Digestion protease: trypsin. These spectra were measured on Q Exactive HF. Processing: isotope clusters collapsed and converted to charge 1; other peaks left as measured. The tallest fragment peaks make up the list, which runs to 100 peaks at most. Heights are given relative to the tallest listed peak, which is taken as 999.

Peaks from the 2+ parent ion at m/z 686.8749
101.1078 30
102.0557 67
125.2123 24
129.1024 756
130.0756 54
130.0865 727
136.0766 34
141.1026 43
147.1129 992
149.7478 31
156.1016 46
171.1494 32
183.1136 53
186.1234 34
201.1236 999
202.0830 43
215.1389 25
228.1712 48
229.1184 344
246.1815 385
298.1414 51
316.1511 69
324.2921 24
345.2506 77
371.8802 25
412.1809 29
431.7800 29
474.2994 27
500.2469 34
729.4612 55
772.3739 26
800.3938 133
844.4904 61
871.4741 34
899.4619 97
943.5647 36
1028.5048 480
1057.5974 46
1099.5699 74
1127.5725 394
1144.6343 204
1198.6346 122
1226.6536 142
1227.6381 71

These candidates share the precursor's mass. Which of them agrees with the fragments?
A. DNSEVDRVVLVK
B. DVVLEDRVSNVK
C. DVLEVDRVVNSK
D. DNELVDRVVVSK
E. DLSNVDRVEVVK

Pick E, DLSNVDRVEVVK. Matches (b and y ions) = 4 for A, 4 for B, 2 for C, 2 for D and 16 for E.

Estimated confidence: firm
Peak labels:
- a2, 201.1236
- y1, 147.1129
- y1-18, 129.1024
- y1-17, 130.0865
- b9, 1028.5048
- b10, 1127.5725
- y2, 246.1815
- b2, 229.1184
- y10, 1144.6343
- b11, 1226.6536
- b7, 800.3938
- b8, 899.4619
- y3, 345.2506
- a10, 1099.5699
- b3, 316.1511
- immonium E, 102.0557
- y7, 844.4904
- y6, 729.4612
- b3-18, 298.1414
- y2-18, 228.1712
- y9, 1057.5974
- SN internal, 202.0830
- y8, 943.5647
- DRVE internal, 500.2469
- immonium K, 101.1078
- b4-18, 412.1809
- y4, 474.2994